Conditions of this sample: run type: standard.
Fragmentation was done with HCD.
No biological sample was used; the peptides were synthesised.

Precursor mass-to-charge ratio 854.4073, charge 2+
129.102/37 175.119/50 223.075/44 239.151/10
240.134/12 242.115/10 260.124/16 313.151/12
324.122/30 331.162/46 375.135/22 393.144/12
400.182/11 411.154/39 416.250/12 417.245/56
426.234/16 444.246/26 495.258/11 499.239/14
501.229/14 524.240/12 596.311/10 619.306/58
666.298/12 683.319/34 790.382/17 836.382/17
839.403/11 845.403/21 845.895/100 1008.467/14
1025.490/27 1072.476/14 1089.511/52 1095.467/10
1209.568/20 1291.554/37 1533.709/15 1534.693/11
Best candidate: RNNNPSPPPDSDLER (90%)
Chemical formula: C69H110N24O27; Mass error: +1.7 ppm; Share of listed intensity explained: 54%; Backbone bonds with an ion: 5 of 14; Precursor neutral mass: 1706.800 Da
Peak identities:
845.90 prec-NH3++
619.31 y(5)+
417.25 y(3)+
1089.51 b(10)+
175.12 y(1)+
1291.55 b(12)+
683.32 b(6)+
1025.49 y(9)+
845.40 prec-H2O++
1209.57 y(11)+
1533.71 b(14)+
499.24 b(4)+
1072.48 b(10)-NH3+
1008.47 y(9)-NH3+
666.30 b(6)-NH3+
1534.69 y(14)-NH3+